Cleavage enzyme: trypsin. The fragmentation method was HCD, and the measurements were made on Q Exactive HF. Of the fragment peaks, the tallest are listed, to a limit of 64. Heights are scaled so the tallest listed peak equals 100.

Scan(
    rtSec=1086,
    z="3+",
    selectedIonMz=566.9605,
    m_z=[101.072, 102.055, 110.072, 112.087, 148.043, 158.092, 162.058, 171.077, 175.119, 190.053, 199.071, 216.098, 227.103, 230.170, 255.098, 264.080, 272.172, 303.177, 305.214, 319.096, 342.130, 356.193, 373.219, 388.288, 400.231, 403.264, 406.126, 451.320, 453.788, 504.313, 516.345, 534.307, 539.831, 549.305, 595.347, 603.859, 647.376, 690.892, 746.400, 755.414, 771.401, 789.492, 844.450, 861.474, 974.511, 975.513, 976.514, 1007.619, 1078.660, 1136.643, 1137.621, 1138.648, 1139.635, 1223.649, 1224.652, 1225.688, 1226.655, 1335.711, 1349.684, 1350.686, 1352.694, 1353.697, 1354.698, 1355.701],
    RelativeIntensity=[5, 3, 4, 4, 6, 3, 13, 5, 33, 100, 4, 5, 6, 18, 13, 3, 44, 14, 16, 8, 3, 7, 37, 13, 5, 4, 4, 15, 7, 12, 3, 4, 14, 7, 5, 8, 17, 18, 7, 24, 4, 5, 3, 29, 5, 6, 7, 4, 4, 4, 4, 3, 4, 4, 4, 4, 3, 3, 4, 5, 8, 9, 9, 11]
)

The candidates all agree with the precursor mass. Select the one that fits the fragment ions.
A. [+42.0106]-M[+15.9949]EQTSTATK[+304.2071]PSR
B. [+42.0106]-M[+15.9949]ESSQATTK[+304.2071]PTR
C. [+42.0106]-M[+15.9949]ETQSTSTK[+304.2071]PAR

The answer is [+42.0106]-M[+15.9949]ESSQATTK[+304.2071]PTR, option B.

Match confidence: near certain
Identified fragments:
101.07: Q immonium
102.06: E immonium
112.09: R-17 immonium
158.09: y1-17
162.06: a1
175.12: y1
190.05: b1
216.10: internal SQ
255.10: b2-64
305.21: tag ion
319.10: b2
342.13: b3-64
356.19: y3-17
373.22: y3
403.26: y4^2
406.13: b3
453.79: y5^2
504.31: y6^2
539.83: y7^2
595.35: y8-17^2
603.86: y8^2
647.38: y9^2
690.89: y10^2
755.41: y11^2
1007.62: y6
1078.66: y7